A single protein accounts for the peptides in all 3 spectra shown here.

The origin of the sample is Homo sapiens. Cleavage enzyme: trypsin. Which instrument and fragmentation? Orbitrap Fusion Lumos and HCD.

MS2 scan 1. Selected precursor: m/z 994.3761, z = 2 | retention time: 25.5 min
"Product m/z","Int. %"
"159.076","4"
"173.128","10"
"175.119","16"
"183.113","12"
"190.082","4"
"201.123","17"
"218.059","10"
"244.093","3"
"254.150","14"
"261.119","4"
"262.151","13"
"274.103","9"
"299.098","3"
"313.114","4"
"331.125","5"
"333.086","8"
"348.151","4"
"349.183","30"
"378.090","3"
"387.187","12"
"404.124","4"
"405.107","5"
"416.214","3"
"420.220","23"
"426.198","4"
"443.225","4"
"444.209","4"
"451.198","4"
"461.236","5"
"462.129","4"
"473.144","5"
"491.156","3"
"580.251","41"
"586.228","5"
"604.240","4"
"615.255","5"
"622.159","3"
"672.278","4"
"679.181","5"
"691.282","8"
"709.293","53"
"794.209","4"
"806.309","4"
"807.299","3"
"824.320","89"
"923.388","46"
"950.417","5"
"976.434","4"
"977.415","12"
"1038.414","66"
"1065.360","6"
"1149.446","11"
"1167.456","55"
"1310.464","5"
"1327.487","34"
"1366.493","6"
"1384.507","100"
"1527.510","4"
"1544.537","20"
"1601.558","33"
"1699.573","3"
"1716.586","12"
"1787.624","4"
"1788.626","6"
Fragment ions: 159.076 is internal SA; 173.128 is a2; 175.119 is y1; 183.113 is b2-H2O; 201.123 is b2; 218.059 is internal GC(+57.02); 244.093 is internal ADG; 254.150 is b3-H2O; 262.151 is y2; 274.103 is internal SAD; 331.125 is internal SADG; 333.086 is internal DGC(+57.02); 349.183 is y3; 378.090 is internal C(+57.02)GC(+57.02); 387.187 is b4; 404.124 is internal ADGC(+57.02); 405.107 is internal C(+57.02)ED; 416.214 is a5; 420.220 is y4; 426.198 is b5-H2O; 444.209 is b5; 462.129 is internal GC(+57.02)ED; 580.251 is y5; 586.228 is b6-H2O; 604.240 is b6; 691.282 is y6-H2O; 709.293 is y6; 806.309 is y7-H2O; 807.299 is y7-NH3; 824.320 is y7; 923.388 is y8; 1038.414 is y9; 1065.360 is b10; 1149.446 is y10-H2O; 1167.456 is y10; 1310.464 is y11-NH3; 1327.487 is y11; 1366.493 is y12-H2O; 1384.507 is y12; 1527.510 is y13-NH3; 1544.537 is y13; 1601.558 is y14; 1699.573 is y15-NH3; 1716.586 is y15; 1787.624 is y16; 1788.626 is y16+i
Possible peptides: {"LSADGC(+57.02)GC(+57.02)EDVDEC(+57.02)ASSR": 0.99}

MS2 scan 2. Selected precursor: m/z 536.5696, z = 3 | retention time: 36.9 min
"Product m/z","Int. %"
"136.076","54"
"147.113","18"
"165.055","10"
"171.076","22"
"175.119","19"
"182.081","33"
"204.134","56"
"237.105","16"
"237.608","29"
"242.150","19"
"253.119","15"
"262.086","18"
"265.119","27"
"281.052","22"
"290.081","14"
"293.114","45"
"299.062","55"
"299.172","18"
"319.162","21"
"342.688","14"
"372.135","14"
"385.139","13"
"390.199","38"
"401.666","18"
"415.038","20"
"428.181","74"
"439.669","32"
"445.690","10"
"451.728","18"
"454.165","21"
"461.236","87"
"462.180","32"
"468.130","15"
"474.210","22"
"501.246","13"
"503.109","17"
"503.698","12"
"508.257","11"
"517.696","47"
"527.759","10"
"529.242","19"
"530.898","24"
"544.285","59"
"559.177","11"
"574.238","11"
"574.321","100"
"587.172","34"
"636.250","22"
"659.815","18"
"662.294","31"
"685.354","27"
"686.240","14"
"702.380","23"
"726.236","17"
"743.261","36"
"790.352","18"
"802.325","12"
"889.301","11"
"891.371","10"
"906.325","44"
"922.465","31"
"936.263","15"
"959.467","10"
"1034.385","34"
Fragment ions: 136.076 is Imm-Y; 147.113 is y1; 204.134 is y2; 242.150 is internal QL; 262.086 is a2; 290.081 is b2; 319.162 is y3; 342.688 is y7-H2O²⁺; 372.135 is b6²⁺; 390.199 is y4; 461.236 is y5; 517.696 is b8²⁺; 530.898 is precursor-NH3³⁺; 559.177 is a4; 574.238 is b9²⁺; 574.321 is y6; 587.172 is b4; 659.815 is y12²⁺; 685.354 is y7-NH3; 686.240 is b5; 702.380 is y7; 743.261 is b6; 906.325 is b7; 922.465 is y9; 1034.385 is b8
Possible peptides: {"C(+57.02)EC(+57.02)HVGYQLAADGK": 0.99}

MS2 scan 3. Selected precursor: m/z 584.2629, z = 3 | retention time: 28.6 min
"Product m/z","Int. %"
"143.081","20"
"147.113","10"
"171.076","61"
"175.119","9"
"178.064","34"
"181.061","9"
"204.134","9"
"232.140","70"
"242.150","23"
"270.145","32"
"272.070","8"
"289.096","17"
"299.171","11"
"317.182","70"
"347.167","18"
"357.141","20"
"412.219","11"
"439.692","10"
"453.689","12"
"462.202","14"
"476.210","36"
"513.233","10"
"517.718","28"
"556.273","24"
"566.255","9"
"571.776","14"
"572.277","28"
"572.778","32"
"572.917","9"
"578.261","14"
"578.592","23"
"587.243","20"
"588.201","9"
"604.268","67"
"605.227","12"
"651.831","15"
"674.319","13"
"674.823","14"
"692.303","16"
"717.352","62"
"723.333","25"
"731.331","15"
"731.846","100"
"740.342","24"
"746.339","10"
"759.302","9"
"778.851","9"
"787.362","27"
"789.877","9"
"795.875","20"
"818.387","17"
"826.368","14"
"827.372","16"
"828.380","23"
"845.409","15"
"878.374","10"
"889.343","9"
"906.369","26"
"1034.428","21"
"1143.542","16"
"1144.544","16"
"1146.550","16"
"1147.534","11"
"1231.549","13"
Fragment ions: 175.119 is y1; 232.140 is y2; 242.150 is internal QL; 272.070 is b2-NH3; 289.096 is b2; 347.167 is y3; 453.689 is b7²⁺; 476.210 is y4; 517.718 is b8²⁺; 578.261 is precursor-H2O³⁺; 578.592 is precursor-NH3³⁺; 587.243 is y5-NH3; 588.201 is b4-NH3; 604.268 is y5; 605.227 is b4; 651.831 is y11²⁺; 717.352 is y6; 723.333 is y12-NH3²⁺; 731.846 is y12²⁺; 759.302 is b6; 787.362 is y13-NH3²⁺; 795.875 is y13²⁺; 828.380 is y7-NH3; 845.409 is y7; 878.374 is a7; 889.343 is b7-NH3; 906.369 is b7; 1034.428 is b8; 1146.550 is y10
Possible peptides: {"C(+57.02)QC(+57.02)RPGFQLQEDGR": 0.99}

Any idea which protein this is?
Multiple epidermal growth factor-like domains protein 6 (MEGF6, O75095).